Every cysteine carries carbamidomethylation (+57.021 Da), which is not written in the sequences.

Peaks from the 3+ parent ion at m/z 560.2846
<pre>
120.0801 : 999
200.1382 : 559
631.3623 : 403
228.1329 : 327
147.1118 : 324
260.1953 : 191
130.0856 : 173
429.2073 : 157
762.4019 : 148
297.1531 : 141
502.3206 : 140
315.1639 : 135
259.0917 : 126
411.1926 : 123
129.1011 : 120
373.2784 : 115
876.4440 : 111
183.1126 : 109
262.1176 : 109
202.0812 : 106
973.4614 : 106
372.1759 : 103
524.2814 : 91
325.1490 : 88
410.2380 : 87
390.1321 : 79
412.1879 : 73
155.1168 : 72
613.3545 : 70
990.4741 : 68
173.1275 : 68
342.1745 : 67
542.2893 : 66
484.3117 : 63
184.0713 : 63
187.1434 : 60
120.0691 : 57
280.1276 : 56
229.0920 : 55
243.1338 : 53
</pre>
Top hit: NLNSLFNNMEELIK
Probability: 99%
PTMs: none
Molecular formula: C73H119N19O24S
Theoretical neutral mass: 1677.8396 Da
Intensity explained: 90%
Cleavages seen: 11 of 13
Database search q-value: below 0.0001
Taxon: Homo sapiens
Order taken from the database: N1-L2, F6-N7
Ion assignments: 120.0801 Imm-F; 129.1011 y1-H2O; 130.0856 y1-NH3; 147.1118 y1; 184.0713 internal NS-H2O; 187.1434 y3++; 200.1382 a2; 202.0812 internal NS; 228.1329 b2; 229.0920 internal NN; 243.1338 internal EL; 259.0917 internal EE; 260.1953 y2; 262.1176 internal FN; 297.1531 internal LNS-H2O; 315.1639 internal LNS; 325.1490 b3-NH3; 342.1745 b3; 372.1759 internal EEL; 373.2784 y3; 390.1321 internal MEE; 411.1926 b4-H2O; 429.2073 b4; 484.3117 y4-H2O; 502.3206 y4; 524.2814 b5-H2O; 542.2893 b5; 613.3545 y5-H2O; 631.3623 y5; 762.4019 y6; 876.4440 y7; 973.4614 y8-NH3

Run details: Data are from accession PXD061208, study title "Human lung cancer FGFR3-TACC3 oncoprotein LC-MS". Organism: Homo sapiens. Sample conditions: strain: A549; material: cell lysate immunoprecipitate; extract: anti-FLAG immunoprecipitation. Proteins were cut into peptides with trypsin. Spectra were recorded on Orbitrap Exploris 480 using HCD fragmentation.